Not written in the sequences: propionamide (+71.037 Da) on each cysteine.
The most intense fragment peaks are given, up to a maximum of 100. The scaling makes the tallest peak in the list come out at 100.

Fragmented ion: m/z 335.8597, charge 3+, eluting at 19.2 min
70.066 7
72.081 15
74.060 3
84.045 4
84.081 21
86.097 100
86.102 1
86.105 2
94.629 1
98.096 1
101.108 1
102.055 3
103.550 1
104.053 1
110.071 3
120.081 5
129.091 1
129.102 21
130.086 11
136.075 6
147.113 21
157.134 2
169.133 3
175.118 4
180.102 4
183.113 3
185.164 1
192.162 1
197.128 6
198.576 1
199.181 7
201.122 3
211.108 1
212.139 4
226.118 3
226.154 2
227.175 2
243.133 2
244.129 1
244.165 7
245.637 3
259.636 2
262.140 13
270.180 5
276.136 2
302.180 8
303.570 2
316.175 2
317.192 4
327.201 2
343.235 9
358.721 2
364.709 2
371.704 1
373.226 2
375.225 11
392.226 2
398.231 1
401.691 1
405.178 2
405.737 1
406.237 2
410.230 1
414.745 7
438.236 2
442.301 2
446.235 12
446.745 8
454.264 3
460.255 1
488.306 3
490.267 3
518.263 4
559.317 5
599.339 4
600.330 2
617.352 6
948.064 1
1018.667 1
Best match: LM(ox)KEILDK (almost certain)
Theoretical neutral mass: 1004.5576 Da
Precursor error: -0.3 ppm
Bonds covered: 7 of 7
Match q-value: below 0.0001
Neutral mass: 1004.557 Da
Order not fixed by the main ion series: none
Interpreted peaks: {"y1^2": 74.06, "E-18 immonium": 84.05, "K-17 immonium": 84.08, "L/I immonium": 86.10, "K immonium": 101.11, "E immonium": 102.06, "M immonium": 104.05, "y1-18": 129.10, "y1-17": 130.09, "y1": 147.11, "b2-64": 197.13, "int(IL-28)": 199.18, "int(IL)": 227.18, "int(EI)": 243.13, "y2-18": 244.13, "b4^2": 259.64, "y2": 262.14, "int(M(ox)K)": 276.14, "b5^2": 316.18, "y6-17^2": 364.71, "y6^2": 373.23, "y3": 375.23, "int(M(ox)KE)": 405.18, "y7-64^2": 414.75, "y7-17^2": 438.24, "y7^2": 446.75, "b4-64": 454.26, "y4": 488.31, "a4": 490.27, "b4": 518.26, "y5-18": 599.34, "y5-17": 600.33, "y5": 617.35}

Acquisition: Organism: Bos taurus. Conditions of this sample: strain: German Holstein; material: kidney cortex and medulla; medium: total mixed ration, 15% crude protein. Peptides were generated by digestion with trypsin. Acquisition was done on Q Exactive HF.